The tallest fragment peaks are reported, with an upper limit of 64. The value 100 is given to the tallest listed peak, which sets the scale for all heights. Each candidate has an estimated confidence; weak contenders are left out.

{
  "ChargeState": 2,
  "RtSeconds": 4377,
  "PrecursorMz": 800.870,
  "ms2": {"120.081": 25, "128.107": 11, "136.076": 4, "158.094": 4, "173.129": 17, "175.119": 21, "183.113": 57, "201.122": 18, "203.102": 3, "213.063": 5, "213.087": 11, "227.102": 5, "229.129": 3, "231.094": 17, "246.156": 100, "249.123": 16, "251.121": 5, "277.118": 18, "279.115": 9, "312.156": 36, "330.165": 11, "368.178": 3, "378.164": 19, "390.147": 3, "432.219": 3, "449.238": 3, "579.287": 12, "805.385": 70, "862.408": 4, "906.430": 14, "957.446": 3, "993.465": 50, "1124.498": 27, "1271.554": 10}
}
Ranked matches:
1. VTEFMSTPEFADAR - 0.99
PTMs: none
Molecular formula: C70H105N17O24S
Matched intensity: 89%
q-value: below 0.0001
Neutral mass: 1599.725 Da
Order not fixed by the main ion series: V1-T2, P8-E9, A11-D12
Fragment assignments:
  120.081 immonium F
  158.094 y1-NH3
  173.129 a2
  175.119 y1
  183.113 b2-H2O
  201.122 b2
  227.102 int(PE)
  229.129 y2-NH3
  246.156 y2
  249.123 int(EF-CO)
  251.121 int(FM-CO)
  277.118 int(EF)
  279.115 int(FM)
  312.156 b3-H2O
  330.165 b3
  378.164 int(TEF)
  432.219 y4
  579.287 y5
  805.385 y7
  906.430 y8
  993.465 y9
  1124.498 y10
  1271.554 y11

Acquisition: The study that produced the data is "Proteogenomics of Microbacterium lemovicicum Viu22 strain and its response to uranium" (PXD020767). Species: Microbacterium sp. LEw-1055. Sample conditions: strain: Viu22. Cleavage enzyme: trypsin. Tandem mass spectra were obtained on Q Exactive HF.